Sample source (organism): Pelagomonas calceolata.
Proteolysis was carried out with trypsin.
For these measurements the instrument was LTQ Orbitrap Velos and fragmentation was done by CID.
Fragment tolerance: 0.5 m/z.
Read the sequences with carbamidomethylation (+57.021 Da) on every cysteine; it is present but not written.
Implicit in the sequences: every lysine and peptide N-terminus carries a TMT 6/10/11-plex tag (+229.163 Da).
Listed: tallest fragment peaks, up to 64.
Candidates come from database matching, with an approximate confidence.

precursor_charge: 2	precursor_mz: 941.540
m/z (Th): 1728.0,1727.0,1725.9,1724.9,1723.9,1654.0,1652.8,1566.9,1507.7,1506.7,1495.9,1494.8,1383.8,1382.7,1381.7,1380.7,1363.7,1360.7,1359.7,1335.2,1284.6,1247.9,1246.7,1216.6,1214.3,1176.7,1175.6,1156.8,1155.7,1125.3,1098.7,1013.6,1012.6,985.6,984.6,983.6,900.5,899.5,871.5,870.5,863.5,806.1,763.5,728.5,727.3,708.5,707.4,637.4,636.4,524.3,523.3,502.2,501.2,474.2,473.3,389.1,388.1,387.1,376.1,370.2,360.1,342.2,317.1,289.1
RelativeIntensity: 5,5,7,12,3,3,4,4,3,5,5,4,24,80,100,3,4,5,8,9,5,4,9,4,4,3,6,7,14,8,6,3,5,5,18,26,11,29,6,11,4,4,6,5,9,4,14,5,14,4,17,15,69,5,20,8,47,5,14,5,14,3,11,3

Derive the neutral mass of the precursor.
That works out to 1881.065 Da: (m/z − 1.00728) × 2.

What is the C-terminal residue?
K (lysine).

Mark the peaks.
376.1 [y(1)]; 523.3 [y(2)]; 636.4 [y(3)]; 707.4 [y(4)]; 870.5 [y(5)]; 983.6 [y(6)]; 1098.7 [y(7)]; 1155.7 [y(8)]; 1284.6 [y(9)]; 1381.7 [y(10)]; 1494.8 [y(11)]; 317.1 [b(1)]; 388.1 [b(2)]; 501.2 [b(3)]; 727.3 [b(5)]; 899.5 [b(7)]; 1012.6 [b(8)]; 1175.6 [b(9)]; 1246.7 [b(10)]; 1359.7 [b(11)]; 1506.7 [b(12)]; 1363.7 [y(10)-H2O]; 370.2 [b(2)-H2O]; 289.1 [a(1)]; 360.1 [a(2)]; 473.3 [a(3)]; 389.1 [b(2) M+1]; 502.2 [b(3) M+1]; 524.3 [y(2) M+1]; 637.4 [y(3) M+1]; 708.5 [y(4) M+1]; 728.5 [b(5) M+1]; 900.5 [b(7) M+1]; 984.6 [y(6) M+1]; 1013.6 [b(8) M+1]; 1156.8 [y(8) M+1]; 1176.7 [b(9) M+1]; 1247.9 [b(10) M+1]; 1360.7 [b(11) M+1]; 1382.7 [y(10) M+1]; 1507.7 [b(12) M+1]

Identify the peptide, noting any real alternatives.
SAIPEGDLYALFK
Match confidence: 0.99